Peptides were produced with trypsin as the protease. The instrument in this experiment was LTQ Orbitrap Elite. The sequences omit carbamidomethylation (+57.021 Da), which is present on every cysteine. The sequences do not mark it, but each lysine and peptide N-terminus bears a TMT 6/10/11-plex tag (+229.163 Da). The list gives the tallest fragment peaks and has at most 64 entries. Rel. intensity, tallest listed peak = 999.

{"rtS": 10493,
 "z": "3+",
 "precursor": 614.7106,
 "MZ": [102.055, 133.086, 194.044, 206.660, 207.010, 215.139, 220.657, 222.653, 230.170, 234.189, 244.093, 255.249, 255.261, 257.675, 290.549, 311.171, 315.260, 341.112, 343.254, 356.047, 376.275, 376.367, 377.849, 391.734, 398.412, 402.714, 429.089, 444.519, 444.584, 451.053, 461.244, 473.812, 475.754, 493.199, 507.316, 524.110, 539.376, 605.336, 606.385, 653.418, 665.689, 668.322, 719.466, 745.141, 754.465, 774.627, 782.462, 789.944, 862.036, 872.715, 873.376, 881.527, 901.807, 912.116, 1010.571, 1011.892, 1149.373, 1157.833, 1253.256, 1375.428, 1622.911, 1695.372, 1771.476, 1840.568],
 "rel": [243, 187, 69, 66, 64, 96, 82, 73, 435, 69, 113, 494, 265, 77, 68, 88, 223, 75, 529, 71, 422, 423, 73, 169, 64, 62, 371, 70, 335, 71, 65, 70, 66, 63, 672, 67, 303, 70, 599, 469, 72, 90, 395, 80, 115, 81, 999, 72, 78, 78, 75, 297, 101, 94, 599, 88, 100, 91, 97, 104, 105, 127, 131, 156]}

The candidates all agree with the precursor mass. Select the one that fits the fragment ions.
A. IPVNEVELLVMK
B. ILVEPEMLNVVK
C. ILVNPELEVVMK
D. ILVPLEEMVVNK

Pick A, IPVNEVELLVMK. Matched b and y ions per candidate: 10 for A, 2 for B, 4 for C and 2 for D.

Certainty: 99%
Peak annotations: 102.055 = imm E; 230.170 = tag ion; 244.093 = internal NE; 311.171 = internal PVN; 315.260 = a1; 343.254 = b1; 376.275 = y1; 507.316 = y2; 539.376 = b3; 606.385 = y3; 653.418 = b4; 668.322 = internal PVNEVE; 719.466 = y4; 754.465 = a5; 782.462 = b5; 881.527 = b6; 1010.571 = b7